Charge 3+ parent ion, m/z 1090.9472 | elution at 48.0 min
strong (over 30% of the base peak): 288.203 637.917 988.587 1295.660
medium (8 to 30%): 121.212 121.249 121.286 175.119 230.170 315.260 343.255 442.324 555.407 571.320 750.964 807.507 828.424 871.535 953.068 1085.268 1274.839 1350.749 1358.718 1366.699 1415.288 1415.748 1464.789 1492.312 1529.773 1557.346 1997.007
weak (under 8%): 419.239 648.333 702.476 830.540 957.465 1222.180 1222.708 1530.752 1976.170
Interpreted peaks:
175.12,y1 +R
288.20,y2 +L
571.32,y5 +PAD
828.42,y7 +QE
957.47,y8 +E
1295.66,y11 +PQL
648.33,y11²⁺
1366.70,y12 +A
1529.77,y13 +Y
1997.01,y17
1358.72,y21²⁺
1464.79,y23²⁺ +VI
343.26,b1 +(+229.16)-I
442.32,b2 +V
555.41,b3 +I
702.48,b4 +F
830.54,b5 +Q
637.92,b7²⁺ +SK(+229.16)
750.96,b9²⁺ +PE
807.51,b10²⁺ +I
871.54,b11²⁺ +Q
953.07,b12²⁺ +Y
1976.17,b13 +A
988.59,b13²⁺
1350.75,b19²⁺
1492.31,b22²⁺ +PAD
315.26,a1
1085.27,precursor-NH3³⁺
230.17,cleaved tag
Candidate: (+229.16)-IVIFQSK(+229.16)PEIQYAPQLEQEPADLR (0.99)
Modifications: a TMT 6/10/11-plex tag on the N-terminus and a TMT 6/10/11-plex tag on K7
Theoretical neutral mass: 3269.8066 Da
Error: +4.0 ppm
Matched intensity: 85%
Bonds covered: 16 of 23
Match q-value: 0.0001

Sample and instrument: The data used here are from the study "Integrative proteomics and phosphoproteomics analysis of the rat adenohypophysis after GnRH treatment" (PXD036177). The biological material was derived from Rattus norvegicus. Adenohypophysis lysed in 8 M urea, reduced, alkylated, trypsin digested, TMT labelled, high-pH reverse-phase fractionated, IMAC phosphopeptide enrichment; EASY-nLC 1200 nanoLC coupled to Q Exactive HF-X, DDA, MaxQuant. Recorded for this sample: material: adenohypophysis; multiplexed conditions: negative control and GnRH (gonadorelin) treated. Proteolytic enzyme: trypsin. Tandem mass spectra were obtained by HCD.